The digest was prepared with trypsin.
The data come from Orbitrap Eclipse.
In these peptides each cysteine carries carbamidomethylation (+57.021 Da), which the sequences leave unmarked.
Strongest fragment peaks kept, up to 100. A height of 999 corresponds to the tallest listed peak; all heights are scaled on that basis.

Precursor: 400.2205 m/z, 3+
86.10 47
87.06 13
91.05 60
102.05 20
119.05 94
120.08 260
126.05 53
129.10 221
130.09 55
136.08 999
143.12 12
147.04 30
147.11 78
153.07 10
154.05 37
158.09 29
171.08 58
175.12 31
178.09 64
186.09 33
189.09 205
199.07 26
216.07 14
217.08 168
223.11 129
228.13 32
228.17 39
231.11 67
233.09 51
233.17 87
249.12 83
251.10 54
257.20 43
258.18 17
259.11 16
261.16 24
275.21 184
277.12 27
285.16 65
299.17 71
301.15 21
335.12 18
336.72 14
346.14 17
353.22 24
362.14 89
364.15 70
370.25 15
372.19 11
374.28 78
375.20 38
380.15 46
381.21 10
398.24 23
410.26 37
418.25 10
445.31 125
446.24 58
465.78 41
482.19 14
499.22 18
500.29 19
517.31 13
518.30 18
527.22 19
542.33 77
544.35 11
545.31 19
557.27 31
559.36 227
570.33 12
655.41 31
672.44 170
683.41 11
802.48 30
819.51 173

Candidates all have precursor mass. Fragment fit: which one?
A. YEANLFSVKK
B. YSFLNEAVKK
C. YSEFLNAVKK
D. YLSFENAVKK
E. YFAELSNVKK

C fits best.

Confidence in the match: 99%
What each peak is: 86.10 is immonium L/I, 87.06 is immonium N, 102.05 is immonium E, 120.08 is immonium F, 129.10 is y1-H2O, 130.09 is y1-NH3, 136.08 is immonium Y, 147.11 is y1, 158.09 is internal NA-CO, 186.09 is internal NA, 189.09 is internal SE-CO, 199.07 is internal SE-H2O, 217.08 is internal SE, 223.11 is a2, 228.13 is internal LN, 228.17 is internal VK, 233.09 is b2-H2O, 233.17 is internal FL-CO, 249.12 is internal EF-CO, 251.10 is b2, 257.20 is y2-H2O, 258.18 is y2-NH3, 259.11 is internal EF-H2O, 261.16 is internal FL, 275.21 is y2, 277.12 is internal EF, 285.16 is internal NAV, 299.17 is internal LNA, 336.72 is y6^2, 346.14 is internal SEF-H2O, 362.14 is b3-H2O, 364.15 is internal SEF, 374.28 is y3, 375.20 is internal FLN, 380.15 is b3, 398.24 is internal LNAV, 410.26 is y7^2, 445.31 is y4, 446.24 is internal FLNA, 465.78 is y8-H2O^2, 499.22 is a4, 518.30 is y9^2, 527.22 is b4, 542.33 is y5-NH3, 559.36 is y5, 655.41 is y6-NH3, 672.44 is y6, 802.48 is y7-NH3, 819.51 is y7